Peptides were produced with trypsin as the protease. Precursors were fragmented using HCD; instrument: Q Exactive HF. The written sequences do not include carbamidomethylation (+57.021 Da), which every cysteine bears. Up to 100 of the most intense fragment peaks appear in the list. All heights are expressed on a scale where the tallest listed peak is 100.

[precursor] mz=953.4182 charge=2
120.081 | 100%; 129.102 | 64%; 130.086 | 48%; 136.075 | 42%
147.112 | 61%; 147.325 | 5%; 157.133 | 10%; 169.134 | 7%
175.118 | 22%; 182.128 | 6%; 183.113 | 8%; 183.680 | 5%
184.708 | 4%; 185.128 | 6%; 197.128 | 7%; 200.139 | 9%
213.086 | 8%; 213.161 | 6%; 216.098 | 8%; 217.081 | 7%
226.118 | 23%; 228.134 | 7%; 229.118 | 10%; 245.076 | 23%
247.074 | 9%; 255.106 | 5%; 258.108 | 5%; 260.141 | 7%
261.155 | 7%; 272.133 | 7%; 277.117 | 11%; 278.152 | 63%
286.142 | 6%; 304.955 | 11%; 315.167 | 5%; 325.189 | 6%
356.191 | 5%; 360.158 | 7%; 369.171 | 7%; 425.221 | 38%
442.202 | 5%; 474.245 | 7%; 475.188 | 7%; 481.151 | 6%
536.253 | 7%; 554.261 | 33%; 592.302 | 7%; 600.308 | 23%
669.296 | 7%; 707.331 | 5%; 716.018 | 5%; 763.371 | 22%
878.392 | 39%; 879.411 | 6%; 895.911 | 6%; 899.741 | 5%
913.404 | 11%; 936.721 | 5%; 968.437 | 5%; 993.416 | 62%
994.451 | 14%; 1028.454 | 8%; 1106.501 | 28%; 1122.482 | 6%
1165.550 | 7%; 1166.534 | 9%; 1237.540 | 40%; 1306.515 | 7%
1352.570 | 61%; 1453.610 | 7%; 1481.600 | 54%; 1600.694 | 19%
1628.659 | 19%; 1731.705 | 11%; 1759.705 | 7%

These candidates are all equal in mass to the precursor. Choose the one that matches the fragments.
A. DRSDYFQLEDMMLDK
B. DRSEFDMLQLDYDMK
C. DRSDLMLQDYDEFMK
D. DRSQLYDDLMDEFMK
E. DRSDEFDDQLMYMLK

D fits best.

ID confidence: secure
Peak annotations:
ion	m/z
imm. F	120.081
y1-H2O	129.102
y1-NH3	130.086
imm. Y	136.075
y1	147.112
internal SQ	216.098
internal DE-CO	217.081
internal DL	229.118
internal DE	245.076
internal MD	247.074
b2-NH3	255.106
y2-H2O	260.141
b2	272.133
internal EF	277.117
y2	278.152
internal DLM	360.158
y3	425.221
y4-H2O	536.253
y4	554.261
b5	600.308
y5	669.296
b6	763.371
b7	878.392
y14++	895.911
y7	913.404
b8	993.416
y8	1028.454
b9	1106.501
b10	1237.540
y10	1306.515
b11	1352.570
a12	1453.610
b12	1481.600
b13	1628.659
b14	1759.705